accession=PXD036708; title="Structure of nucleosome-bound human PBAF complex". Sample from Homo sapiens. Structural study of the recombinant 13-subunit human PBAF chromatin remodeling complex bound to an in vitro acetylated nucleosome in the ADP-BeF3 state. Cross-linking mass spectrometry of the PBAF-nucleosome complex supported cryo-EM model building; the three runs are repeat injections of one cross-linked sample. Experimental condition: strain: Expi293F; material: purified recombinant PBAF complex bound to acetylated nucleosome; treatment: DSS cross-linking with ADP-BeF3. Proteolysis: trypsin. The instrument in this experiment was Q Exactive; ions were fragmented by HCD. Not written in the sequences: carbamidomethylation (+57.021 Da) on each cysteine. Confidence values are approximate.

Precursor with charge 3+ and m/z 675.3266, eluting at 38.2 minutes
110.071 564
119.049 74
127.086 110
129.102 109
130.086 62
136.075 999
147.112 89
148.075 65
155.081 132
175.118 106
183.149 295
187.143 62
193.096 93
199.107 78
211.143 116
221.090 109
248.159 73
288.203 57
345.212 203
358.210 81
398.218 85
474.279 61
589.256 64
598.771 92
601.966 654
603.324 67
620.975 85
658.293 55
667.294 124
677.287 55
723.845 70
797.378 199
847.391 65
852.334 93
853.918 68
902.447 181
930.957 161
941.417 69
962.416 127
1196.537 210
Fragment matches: 110.071 is immonium H, 127.086 is int(GP-CO), 129.102 is y1-H2O, 130.086 is y1-NH3, 136.075 is immonium Y, 147.112 is y1, 155.081 is int(GP), 183.149 is int(PI-CO), 193.096 is a2, 199.107 is int(PT), 211.143 is int(PI), 221.090 is b2, 248.159 is y2, 345.212 is y3, 358.210 is int(PIF), 398.218 is int(FIH), 598.771 is y10 2+, 601.966 is y15 3+, 620.975 is y16 3+, 658.293 is y11-H2O 2+, 667.294 is y11 2+, 723.845 is y12 2+, 797.378 is y13 2+, 853.918 is y14 2+, 902.447 is y15 2+, 930.957 is y16 2+, 1196.537 is y10
Possible identities: {"YGPIFIHPEETEHEPTK": "firm"}
Modified residues: none; Calculated monoisotopic mass: 2022.9687 Da; Error: -5.3 ppm; Matched intensity: 84%; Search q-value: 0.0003; Source protein: Protein polybromo-1 (PBRM1, Q86U86); Precursor neutral mass: 2022.958 Da; Order not shown by the fragments: P8-E14